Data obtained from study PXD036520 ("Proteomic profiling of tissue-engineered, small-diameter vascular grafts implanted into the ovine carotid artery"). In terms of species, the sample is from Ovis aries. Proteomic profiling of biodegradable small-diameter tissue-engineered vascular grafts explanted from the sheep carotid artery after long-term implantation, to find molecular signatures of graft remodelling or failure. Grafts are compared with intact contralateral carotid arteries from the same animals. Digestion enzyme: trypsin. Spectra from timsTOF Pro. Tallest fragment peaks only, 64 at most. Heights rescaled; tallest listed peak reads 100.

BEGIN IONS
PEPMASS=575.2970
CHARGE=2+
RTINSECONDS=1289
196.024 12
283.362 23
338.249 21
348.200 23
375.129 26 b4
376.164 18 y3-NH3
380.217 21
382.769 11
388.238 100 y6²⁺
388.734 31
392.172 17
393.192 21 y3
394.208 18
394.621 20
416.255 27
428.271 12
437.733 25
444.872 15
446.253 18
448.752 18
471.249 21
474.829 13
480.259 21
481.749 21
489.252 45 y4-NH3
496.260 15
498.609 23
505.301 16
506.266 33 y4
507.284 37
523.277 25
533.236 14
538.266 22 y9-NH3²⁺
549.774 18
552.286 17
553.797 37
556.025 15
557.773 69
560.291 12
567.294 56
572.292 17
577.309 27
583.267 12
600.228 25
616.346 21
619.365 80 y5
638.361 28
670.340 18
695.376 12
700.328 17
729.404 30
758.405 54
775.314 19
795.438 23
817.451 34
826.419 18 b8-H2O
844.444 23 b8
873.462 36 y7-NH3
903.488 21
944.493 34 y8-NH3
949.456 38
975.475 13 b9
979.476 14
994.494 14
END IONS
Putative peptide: GMADRIISMR, 99%
Modified residues: none
Monoisotopic mass: 1148.5794 Da
Mass error: +0.0 ppm
Explained intensity: 29%
Cleavages seen: 6 of 9
From protein: Glutamic-oxaloacetic transaminase 2 (GOT2, A0AC11BLC2)
Position in protein: 346-355
Protein's organism: Ovis aries
Observed mass: 1148.579 Da
Residues the ladder does not order: G1-D4